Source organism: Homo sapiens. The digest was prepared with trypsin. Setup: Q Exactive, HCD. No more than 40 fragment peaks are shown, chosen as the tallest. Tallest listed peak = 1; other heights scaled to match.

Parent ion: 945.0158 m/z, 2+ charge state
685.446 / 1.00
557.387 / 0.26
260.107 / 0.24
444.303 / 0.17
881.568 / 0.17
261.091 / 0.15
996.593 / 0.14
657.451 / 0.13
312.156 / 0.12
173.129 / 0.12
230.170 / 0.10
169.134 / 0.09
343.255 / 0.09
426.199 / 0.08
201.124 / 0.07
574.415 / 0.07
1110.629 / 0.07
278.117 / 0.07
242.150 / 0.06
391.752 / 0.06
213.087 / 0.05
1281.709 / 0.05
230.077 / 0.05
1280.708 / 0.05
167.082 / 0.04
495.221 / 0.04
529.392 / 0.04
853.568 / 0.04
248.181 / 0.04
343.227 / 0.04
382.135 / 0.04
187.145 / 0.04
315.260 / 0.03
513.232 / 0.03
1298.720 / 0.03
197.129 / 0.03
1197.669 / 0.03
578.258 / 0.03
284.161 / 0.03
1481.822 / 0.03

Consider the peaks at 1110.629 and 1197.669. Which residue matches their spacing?
That is a gap of 87.040, so it matches serine (S) (residue mass 87.032).

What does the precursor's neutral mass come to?
Using (m/z − 1.00728) × 2, the mass is 1888.017 Da.

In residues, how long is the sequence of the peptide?
It contains 15 residues.

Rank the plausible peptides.
[TMT6plex]-LTLQPVDNSTISLQM
ID confidence: 0.99

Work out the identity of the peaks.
{"b4": 685.446, "b3": 557.387, "y2-H2O": 260.107, "b2": 444.303, "b6": 881.568, "y2-NH3": 261.091, "b7": 996.593, "a4": 657.451, "int. PVD": 312.156, "int. IS-CO": 173.129, "cleaved tag": 230.170, "int. PV-CO": 169.134, "b1": 343.255, "int. PVDN": 426.199, "int. IS": 201.124, "b8": 1110.629, "y2": 278.117, "int. LQ": 242.150, "b10-H2O M+1": 1281.709, "int. DN": 230.077, "b10-H2O": 1280.708, "a3": 529.392, "a6": 853.568, "a1": 315.260, "int. PVDNS": 513.232, "b10": 1298.720, "int. PV": 197.129, "b9": 1197.669}

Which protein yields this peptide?
Calponin-3 (CNN3, Q15417), residues 233 to 247.